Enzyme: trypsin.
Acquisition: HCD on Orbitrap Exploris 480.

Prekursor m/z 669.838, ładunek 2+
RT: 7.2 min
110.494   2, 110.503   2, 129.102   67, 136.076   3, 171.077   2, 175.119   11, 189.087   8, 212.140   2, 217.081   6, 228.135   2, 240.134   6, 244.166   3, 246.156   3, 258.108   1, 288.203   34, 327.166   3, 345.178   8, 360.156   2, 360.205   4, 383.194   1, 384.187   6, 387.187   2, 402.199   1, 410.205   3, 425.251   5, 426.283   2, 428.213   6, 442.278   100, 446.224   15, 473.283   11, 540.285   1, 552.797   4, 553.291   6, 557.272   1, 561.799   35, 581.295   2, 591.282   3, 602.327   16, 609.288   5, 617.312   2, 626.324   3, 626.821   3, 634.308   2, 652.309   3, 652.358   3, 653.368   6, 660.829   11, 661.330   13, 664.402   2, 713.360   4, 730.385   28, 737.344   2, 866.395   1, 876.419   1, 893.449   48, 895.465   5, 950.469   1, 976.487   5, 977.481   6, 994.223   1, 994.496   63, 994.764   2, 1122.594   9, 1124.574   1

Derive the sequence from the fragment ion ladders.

The neutral mass calculated from the precursor m/z 669.838 and charge 2+ is 1337.661 Da.

The y series goes from the C-terminus, and its starting value is water plus a proton (19.018):
y1 175.119: +156.101 = R
y2 246.156: +71.037 = A
y4 473.283: +227.127 = possibly A + R, or L/I + N, or Q + V (order not shown)
y5 602.327: +129.044 = E
y6 730.385: +128.058 = Q
y7 893.449: +163.064 = Y
y8 994.496: +101.047 = T
y9 1122.594: +128.098 = K
From the final y ion to the whole peptide (MH+): 216.07 = possibly C + L/I, or D + T, or E + S (order not shown)

b series (read from the N-terminus; start 1.007, a proton):
b2 217.081: +216.074 = possibly C + L/I, or D + T, or E + S (order not shown)
b3 345.178: +128.097 = K
b4 446.224: +101.046 = T
b5 609.288: +163.064 = Y
b6 737.344: +128.056 = Q
b7 866.395: +129.051 = E

So far the sequence reads [216.074]KTYQE[227.127]AR, with masses in place of the unread parts.

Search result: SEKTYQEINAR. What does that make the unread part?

SE weighs 216.075, for the gap of 216.074.
IN weighs 227.127, for the gap of 227.127.
The peptide's calculated mass is 1337.658 Da.

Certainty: confident, 99%
Peak identities: 136.076 (Y immonium), 175.119 (y(1)), 189.087 (a(2)), 217.081 (b(2)), 228.135 (int(IN)), 246.156 (y(2)), 258.108 (int(QE)), 327.166 (b(3)-18), 345.178 (b(3)), 428.213 (b(4)-18), 446.224 (b(4)), 473.283 (y(4)), 552.797 (y(9)-18^2), 553.291 (y(9)-17^2), 561.799 (y(9)^2), 581.295 (a(5)), 591.282 (b(5)-18), 602.327 (y(5)), 609.288 (b(5)), 617.312 (y(10)-18^2), 626.324 (y(10)^2), 626.821 (y(10)^2 13C), 660.829 (p-18^2), 661.330 (p-17^2), 713.360 (y(6)-17), 730.385 (y(6)), 737.344 (b(6)), 866.395 (b(7)), 876.419 (y(7)-17), 893.449 (y(7)), 976.487 (y(8)-18), 994.496 (y(8)), 1122.594 (y(9))